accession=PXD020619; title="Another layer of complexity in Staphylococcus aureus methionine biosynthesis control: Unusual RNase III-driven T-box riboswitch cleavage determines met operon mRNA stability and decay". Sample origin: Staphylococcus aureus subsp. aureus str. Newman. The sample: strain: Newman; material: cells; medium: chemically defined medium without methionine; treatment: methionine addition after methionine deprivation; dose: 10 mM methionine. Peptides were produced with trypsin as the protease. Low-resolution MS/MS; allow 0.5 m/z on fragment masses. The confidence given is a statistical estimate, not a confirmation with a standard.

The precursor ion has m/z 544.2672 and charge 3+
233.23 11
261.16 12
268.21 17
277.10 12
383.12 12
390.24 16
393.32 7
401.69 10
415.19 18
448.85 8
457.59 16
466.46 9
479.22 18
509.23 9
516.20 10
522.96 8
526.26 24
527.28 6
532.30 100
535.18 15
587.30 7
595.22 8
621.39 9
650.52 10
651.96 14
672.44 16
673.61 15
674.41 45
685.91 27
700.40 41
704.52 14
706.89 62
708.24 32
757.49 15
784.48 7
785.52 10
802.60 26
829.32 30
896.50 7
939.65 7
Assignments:
674.41 → y5
700.40 → b5
829.32 → b6
685.91 → y10(2+)
479.22 → b7(2+)
415.19 → b6(2+)
268.21 → y2
390.24 → b3
261.16 → b2
383.12 → y3
233.23 → a2
401.69 → y6(2+)
466.46 → y7(2+)
621.39 → y9(2+)
784.48 → y6-18
Candidate peptides:
1) LFEFYEQQYDIK[+8.0142] - confident
Mods: a heavy SILAC label on K12
Formula: C72[13C]6H107N13[15N]2O23
Monoisotopic mass: 1629.7806 Da
Precursor error: -0.5 ppm
Bond coverage: 7 of 11
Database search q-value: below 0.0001
Order taken from the database: L1-F2, F4-Y5, Q8-Y9, I11-K12